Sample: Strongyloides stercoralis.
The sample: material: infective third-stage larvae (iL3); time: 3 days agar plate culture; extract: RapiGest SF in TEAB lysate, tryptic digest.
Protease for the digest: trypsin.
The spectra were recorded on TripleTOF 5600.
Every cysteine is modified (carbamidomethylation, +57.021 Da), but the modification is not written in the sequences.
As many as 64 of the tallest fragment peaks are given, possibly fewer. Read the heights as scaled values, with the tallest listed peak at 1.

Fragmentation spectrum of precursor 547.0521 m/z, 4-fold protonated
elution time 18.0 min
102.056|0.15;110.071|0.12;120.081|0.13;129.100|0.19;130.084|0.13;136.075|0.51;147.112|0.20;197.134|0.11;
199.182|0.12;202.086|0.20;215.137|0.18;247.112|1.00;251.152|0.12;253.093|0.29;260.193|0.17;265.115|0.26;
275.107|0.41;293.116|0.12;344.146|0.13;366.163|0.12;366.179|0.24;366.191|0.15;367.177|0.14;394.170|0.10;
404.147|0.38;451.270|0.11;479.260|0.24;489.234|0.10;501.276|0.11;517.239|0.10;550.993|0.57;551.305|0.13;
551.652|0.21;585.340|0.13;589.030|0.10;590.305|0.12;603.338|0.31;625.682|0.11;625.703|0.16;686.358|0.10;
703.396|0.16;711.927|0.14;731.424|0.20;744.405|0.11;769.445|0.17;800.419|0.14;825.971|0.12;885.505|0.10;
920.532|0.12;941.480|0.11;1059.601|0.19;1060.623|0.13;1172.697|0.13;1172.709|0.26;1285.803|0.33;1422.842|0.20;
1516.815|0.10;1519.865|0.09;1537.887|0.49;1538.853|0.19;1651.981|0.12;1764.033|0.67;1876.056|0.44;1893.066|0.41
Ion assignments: {"y1 +K": 147.112, "y2 +L": 260.193, "y5 +DEV": 603.338, "y6 +K": 731.424, "y8 2+ +GL": 451.270, "y10 +GT": 1059.601, "y11 +L": 1172.697, "y13 +HL": 1422.842, "y13 2+": 711.927, "y14 +D": 1537.887, "y14 2+": 769.445, "y15 2+ +I": 825.971, "y15 3+": 550.993, "y16 +I": 1764.033, "y17 +E": 1893.066, "b2 +EY": 293.116, "y1-NH3": 130.084, "y13-NH3 2+": 703.396, "y14-H2O": 1519.865, "y17-NH3": 1876.056, "b2-H2O": 275.107, "b3-H2O": 404.147, "b4-H2O": 517.239, "a1": 102.056, "a2": 265.115, "HL internal": 251.152, "DH internal": 253.093, "DEV internal": 344.146, "IDH internal": 366.179, "IIDH internal": 479.260, "imm(H)": 110.071, "imm(Y)": 136.075}
Possible identities:
* EYEIIDHLLGTGLKDEVLK | confident
Molecular formula: C99H161N23O32
Theoretical neutral mass: 2184.1678 Da
Error: +5.3 ppm
Intensity explained: 59%
Backbone bonds with an ion: 12 of 18
Neutral mass: 2184.179 Da